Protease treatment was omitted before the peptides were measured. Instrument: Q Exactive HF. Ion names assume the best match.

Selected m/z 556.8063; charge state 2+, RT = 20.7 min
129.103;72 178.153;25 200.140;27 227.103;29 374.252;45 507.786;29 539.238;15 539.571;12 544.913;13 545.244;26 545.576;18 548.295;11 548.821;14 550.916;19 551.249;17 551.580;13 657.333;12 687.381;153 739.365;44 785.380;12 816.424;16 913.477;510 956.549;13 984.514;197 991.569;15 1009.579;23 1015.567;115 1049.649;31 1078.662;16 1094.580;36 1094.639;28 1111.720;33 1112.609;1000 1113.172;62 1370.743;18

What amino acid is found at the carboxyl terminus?
Lysine (K)

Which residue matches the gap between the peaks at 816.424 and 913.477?
The residue mass of proline (P) is 97.053, which matches the gap of 97.053.

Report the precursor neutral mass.
A neutral mass of 1111.598 Da follows from (m/z − 1.00728) × 2.

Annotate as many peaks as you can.
  374.25 y3
  687.38 y6
  816.42 y7
  913.48 y8
  984.51 y9
  200.14 b2
  739.37 b7
  129.10 y1-H2O
  548.30 prec-NH3²⁺
  1112.61 prec

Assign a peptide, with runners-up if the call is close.
KAPEPTDARK
Chance of being right: 0.99

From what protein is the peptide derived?
17S U2 SnRNP complex component HTATSF1 (HTATSF1, O43719), residues 104 to 113.

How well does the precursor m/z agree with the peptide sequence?
Calculation gives m/z 556.8066, hence an error of -0.5 ppm.

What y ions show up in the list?
y3, y6, y7, y8 and y9.

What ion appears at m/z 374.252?
The ion at m/z 374.252 is y3, corresponding to the last 3 residues (ARK), charge 1+.